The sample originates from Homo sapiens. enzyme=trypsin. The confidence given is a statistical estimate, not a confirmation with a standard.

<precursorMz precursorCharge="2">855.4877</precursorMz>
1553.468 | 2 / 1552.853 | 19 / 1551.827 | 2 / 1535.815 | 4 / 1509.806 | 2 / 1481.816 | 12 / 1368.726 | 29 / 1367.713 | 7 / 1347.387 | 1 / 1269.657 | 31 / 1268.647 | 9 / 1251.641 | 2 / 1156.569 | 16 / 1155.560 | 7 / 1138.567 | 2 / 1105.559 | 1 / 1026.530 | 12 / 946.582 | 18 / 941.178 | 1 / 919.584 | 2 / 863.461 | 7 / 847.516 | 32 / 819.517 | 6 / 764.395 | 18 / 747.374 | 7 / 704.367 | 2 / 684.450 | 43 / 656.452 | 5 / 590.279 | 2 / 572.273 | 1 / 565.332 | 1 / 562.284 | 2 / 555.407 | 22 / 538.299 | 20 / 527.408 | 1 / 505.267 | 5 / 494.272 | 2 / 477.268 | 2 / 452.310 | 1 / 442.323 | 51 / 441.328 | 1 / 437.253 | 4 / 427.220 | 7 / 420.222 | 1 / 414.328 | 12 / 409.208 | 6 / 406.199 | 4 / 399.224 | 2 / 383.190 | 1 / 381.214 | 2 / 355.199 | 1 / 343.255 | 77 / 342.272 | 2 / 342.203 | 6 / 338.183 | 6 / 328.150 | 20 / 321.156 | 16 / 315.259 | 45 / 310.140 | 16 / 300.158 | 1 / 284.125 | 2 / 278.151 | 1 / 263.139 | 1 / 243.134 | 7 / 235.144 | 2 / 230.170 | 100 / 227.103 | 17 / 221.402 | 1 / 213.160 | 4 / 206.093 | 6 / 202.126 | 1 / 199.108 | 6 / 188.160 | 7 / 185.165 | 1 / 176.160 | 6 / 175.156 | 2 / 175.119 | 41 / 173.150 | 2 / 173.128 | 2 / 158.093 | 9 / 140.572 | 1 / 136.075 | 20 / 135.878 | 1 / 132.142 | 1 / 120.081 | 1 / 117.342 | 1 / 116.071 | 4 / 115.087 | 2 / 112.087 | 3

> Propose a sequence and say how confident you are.
1. (tmt)-LVLEYVPETVYR	99%

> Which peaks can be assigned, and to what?
R-NH3 immonium at 112.087; Y immonium at 136.075; y1-NH3+ at 158.093; y1+ at 175.119; int VL-CO at 185.165; int PE-CO at 199.108; int VL at 213.160; int PE at 227.103; intact tag at 230.170; int YV-CO at 235.144; int LE at 243.134; int YV at 263.139; int PET-H2O at 310.140; a1+ at 315.259; y2-NH3+ at 321.156; int PET at 328.150; y2+ at 338.183; int VLE at 342.203; b1+ at 343.255; int LEY at 406.199; a2+ at 414.328; y3-NH3+ at 420.222; int VPET at 427.220; y3+ at 437.253; b2+ at 442.323; int VLEY at 505.267; a3+ at 527.408; y4+ at 538.299; b3+ at 555.407; int PETVY at 590.279; a4+ at 656.452; b4+ at 684.450; y6-NH3+ at 747.374; y6+ at 764.395; a5+ at 819.517; b5+ at 847.516; y7+ at 863.461; b6+ at 946.582; y8+ at 1026.530; y9+ at 1155.560; y10+ at 1268.647; y11+ at 1367.713

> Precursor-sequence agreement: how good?
The mass error is +0.3 ppm, as the calculated m/z is 855.4874.

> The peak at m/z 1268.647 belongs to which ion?
m/z 1268.647 = y10+; the last 10 residues (LEYVPETVYR), charge 1+.

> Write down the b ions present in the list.
b1, b2, b3, b4, b5 and b6.